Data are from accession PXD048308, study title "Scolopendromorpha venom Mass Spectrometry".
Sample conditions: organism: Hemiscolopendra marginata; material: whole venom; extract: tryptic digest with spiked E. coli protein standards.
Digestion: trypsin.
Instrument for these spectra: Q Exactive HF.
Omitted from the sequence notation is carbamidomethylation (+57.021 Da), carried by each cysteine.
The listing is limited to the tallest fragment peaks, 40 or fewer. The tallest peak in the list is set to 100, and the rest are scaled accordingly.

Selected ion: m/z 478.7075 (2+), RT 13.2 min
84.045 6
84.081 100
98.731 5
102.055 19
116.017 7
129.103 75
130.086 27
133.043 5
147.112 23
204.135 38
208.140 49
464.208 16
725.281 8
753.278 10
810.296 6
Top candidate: RFCCEGK 98%
Elemental formula: C38H61N13O12S2
Calculated monoisotopic mass: 955.4004 Da
Precursor error: +0.0 ppm
Labelled peaks: 84.045: imm. E-H2O, 84.081: imm. K-NH3, 102.055: imm. E, 129.103: y1-H2O, 130.086: y1-NH3, 133.043: imm. C(cam), 147.112: y1, 204.135: y2, 464.208: b3, 725.281: a5, 753.278: b5, 810.296: b6